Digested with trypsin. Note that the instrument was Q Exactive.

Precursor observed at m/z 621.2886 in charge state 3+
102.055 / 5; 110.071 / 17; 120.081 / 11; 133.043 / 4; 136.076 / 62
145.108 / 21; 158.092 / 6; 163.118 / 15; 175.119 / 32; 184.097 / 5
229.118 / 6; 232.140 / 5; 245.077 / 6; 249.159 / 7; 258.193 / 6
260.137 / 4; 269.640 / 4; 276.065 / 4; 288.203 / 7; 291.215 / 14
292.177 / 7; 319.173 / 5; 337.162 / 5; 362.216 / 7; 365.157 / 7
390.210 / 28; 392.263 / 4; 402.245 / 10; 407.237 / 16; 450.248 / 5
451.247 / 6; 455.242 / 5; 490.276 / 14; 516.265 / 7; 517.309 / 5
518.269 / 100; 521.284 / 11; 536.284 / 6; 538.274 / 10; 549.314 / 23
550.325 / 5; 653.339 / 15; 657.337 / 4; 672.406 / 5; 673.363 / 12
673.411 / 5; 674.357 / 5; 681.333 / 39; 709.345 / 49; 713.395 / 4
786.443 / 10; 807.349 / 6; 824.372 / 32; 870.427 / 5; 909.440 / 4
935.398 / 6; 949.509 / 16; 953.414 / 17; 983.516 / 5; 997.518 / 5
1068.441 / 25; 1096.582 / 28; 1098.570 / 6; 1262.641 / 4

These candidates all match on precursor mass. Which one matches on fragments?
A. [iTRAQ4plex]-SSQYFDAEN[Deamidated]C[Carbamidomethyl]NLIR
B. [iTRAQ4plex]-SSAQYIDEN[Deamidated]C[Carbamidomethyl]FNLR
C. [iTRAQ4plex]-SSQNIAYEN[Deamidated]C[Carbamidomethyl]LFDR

B ([iTRAQ4plex]-SSAQYIDEN[Deamidated]C[Carbamidomethyl]FNLR). Series b and y, matched ions: 4 for A, 14 for B and 4 for C.

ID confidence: very high
Assigned peaks:
- imm E, 102.055
- imm F, 120.081
- imm C(cam), 133.043
- imm Y, 136.076
- whole tag, 145.108
- y1-NH3, 158.092
- y1, 175.119
- int ID, 229.118
- b1, 232.140
- int DE, 245.077
- int N[Deamidated]C[Carbamidomethyl], 276.065
- y2, 288.203
- b2, 319.173
- a3, 362.216
- b3, 390.210
- y3, 402.245
- a4, 490.276
- b4, 518.269
- y4, 549.314
- a5, 653.339
- b5, 681.333
- y5, 709.345
- y6-NH3, 807.349
- y6, 824.372
- b7, 909.440
- y7-H2O, 935.398
- y7, 953.414
- y8, 1068.441